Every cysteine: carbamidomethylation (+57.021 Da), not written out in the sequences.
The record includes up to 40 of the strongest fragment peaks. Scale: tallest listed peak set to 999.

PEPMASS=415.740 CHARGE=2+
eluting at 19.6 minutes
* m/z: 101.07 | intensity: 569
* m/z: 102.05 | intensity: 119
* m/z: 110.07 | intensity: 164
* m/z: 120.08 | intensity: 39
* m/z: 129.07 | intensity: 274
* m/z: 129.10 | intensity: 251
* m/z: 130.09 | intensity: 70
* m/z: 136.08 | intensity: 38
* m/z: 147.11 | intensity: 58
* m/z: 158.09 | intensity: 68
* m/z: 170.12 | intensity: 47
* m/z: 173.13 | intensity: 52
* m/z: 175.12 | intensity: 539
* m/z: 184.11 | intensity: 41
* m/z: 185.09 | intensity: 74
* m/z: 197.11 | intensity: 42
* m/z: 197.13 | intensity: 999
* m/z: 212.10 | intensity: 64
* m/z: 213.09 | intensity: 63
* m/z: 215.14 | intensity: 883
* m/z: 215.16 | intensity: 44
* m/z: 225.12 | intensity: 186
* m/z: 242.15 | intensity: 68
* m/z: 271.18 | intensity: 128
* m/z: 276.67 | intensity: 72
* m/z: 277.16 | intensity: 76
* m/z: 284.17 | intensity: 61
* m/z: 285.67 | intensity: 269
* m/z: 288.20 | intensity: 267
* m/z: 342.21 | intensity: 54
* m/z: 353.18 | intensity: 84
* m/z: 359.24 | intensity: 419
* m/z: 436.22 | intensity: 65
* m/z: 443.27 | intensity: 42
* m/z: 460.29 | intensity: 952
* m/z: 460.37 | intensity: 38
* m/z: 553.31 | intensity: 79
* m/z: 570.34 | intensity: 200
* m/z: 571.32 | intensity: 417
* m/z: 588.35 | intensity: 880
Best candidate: EIQTAIR, favoured, 80%; alternatively EIQTALR, outside chance, 15%
These differ only by I and L, which have the same mass.
Assignments (first sequence): 460.29 y4, 215.14 a2, 588.35 y5, 101.07 immonium Q, 175.12 y1, 359.24 y3, 571.32 y5-NH3, 285.67 y5-H2O++, 288.20 y2, 570.34 y5-H2O, 225.12 b2-H2O, 271.18 y2-NH3, 102.05 a1, 353.18 b3-H2O, 158.09 y1-NH3, 242.15 internal IQ, 342.21 y3-NH3, 443.27 y4-NH3

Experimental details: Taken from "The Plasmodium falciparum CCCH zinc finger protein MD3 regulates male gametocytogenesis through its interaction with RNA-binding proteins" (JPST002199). Cleaved with trypsin. Fragmentation was carried out by HCD.